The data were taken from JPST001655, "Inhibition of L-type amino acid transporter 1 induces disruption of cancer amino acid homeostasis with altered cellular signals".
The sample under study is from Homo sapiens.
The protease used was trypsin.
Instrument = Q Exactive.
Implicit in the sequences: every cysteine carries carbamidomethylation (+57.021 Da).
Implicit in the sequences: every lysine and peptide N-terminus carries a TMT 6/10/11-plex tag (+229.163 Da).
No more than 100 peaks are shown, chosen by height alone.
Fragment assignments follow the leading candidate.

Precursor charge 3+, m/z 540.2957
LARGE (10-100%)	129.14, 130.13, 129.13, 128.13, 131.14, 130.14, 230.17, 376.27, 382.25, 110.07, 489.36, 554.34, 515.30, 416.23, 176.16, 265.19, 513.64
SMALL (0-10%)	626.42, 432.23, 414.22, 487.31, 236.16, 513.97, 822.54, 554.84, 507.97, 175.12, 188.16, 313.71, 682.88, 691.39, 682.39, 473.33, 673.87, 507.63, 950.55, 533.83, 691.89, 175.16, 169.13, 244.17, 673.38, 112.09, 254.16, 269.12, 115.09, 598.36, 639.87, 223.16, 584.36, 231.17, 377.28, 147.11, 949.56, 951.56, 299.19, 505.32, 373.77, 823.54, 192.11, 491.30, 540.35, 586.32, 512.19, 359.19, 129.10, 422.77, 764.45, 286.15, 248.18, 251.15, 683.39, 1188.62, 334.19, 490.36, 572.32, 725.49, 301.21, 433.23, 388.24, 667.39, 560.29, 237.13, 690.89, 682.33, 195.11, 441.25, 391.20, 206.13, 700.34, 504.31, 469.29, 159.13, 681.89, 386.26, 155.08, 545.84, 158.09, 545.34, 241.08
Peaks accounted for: 110.07 (H immonium); 112.09 (R-NH3 immonium); 128.13 (reporter); 129.13 (reporter); 129.14 (reporter); 130.13 (reporter); 130.14 (reporter); 131.14 (reporter); 230.17 (intact tag); 231.17 (intact tag M+1); 313.71 (y3++); 334.19 (PVH internal); 376.27 (y1); 377.28 (y1 M+1); 414.22 (b2-H3PO4); 489.36 (y2); 490.36 (y2 M+1); 507.63 (precursor-H3PO4+++); 507.97 (precursor-H3PO4+++ M+1); 512.19 (b2); 545.34 (y7-H2O++); 545.84 (y7-H2O++ M+1); 554.34 (y7++); 554.84 (y7++ M+1); 626.42 (y3); 725.49 (y4); 822.54 (y5); 823.54 (y5 M+1)
Top hit: S[Phospho]DERPVHIK (confidence 99%)
PTMs: phosphorylation on S1
Theoretical neutral mass: 1617.8646 Da
Precursor mass error: +0.4 ppm
Cleavages seen: 6 of 8
Neutral mass: 1617.865 Da